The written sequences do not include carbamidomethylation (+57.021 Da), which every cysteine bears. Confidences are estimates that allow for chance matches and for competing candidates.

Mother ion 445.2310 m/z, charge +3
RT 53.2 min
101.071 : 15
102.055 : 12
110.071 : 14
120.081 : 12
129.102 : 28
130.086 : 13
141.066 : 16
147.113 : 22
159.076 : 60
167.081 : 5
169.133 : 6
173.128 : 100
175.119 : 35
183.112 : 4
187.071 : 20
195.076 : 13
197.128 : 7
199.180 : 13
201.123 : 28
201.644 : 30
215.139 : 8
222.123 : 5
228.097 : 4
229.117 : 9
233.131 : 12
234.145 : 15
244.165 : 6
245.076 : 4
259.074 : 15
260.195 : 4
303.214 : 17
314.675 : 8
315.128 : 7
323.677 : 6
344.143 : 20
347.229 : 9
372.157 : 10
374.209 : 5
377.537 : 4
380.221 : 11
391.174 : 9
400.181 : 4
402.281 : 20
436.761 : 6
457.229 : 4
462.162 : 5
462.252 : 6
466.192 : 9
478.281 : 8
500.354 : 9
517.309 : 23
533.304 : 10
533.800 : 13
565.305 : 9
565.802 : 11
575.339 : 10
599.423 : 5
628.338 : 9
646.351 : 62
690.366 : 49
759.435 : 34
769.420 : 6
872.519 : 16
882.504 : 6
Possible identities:
1. DAQM[+15.9949]LIEDVKR (0.99)
Modified residues: oxidation on M4
Elemental formula: C55H96N16O20S
Calculated mass: 1332.6708 Da
Precursor error: +0.3 ppm
Cleavages seen: 9 of 10
Protein: Transcription elongation factor SPT6 (SUPT6H, Q7KZ85)
Position in protein: 856-866
Observed mass: 1332.671 Da
Peak labels:
101.071,immonium Q
102.055,immonium E
159.076,a2
175.119,y1
187.071,b2
201.644,y3^2
303.214,y2
314.675,y5-18^2
315.128,b3
323.677,y5^2
344.143,internal EDV
374.209,internal M[+15.9949]LI
380.221,y6^2
402.281,y3
436.761,y7^2
457.229,internal IEDV
462.162,b4
517.309,y4
565.305,y9-18^2
565.802,y9-17^2
628.338,y5-18
646.351,y5
759.435,y6
872.519,y7
Apparently also in the isolation window: SLDLDISK [z=2] - y1 147.113, b2 201.123, y2 234.145, y3 347.229, y4 462.252, y5 575.339, y6 690.366

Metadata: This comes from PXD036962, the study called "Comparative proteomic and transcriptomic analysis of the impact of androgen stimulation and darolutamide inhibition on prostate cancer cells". Sample species: Homo sapiens. Recorded for this sample: strain: VCaP; material: prostate cancer cell line. Proteins were digested with trypsin. Which instrument and fragmentation? Q Exactive Plus and HCD.